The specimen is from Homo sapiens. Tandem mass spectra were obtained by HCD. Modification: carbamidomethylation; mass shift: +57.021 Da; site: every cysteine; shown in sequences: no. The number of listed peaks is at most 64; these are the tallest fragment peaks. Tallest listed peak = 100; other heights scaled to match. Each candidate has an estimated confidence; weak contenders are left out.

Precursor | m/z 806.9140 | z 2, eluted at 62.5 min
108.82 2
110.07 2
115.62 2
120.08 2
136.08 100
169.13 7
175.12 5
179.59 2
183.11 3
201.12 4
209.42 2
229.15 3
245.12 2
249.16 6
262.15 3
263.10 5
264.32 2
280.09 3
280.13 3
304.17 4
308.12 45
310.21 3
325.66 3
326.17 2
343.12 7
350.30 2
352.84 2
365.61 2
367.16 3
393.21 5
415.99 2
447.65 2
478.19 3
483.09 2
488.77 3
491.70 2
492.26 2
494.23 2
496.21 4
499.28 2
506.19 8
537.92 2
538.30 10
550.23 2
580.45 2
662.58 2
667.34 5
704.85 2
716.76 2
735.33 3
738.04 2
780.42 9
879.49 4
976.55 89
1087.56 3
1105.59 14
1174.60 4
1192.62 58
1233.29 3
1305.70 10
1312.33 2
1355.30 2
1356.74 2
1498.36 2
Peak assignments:
  175.12 y1
  262.15 y2
  538.30 y4
  667.34 y5
  780.42 y6
  879.49 y7
  976.55 y8
  488.77 y8++
  1105.59 y9
  1192.62 y10
  1305.70 y11
  308.12 b3
  245.12 y2-NH3
  1174.60 y10-H2O
  280.13 a3
  183.11 int. IS-H2O
  201.12 int. IS
  310.21 int. PVL
  326.17 int. EPV
  136.08 immonium Y
Possible sequences:
1. SGYISEPVLEYLSR (almost certain, 99%)
Molecular formula: C73H113N17O24 | Matched intensity: 75% | Bond coverage: 10 of 13 | Protein: Alpha-aminoadipic semialdehyde synthase, mitochondrial (AASS, Q9UDR5) | Protein's organism: Homo sapiens | Residues the ladder does not order: S1-Y3, Y11-L12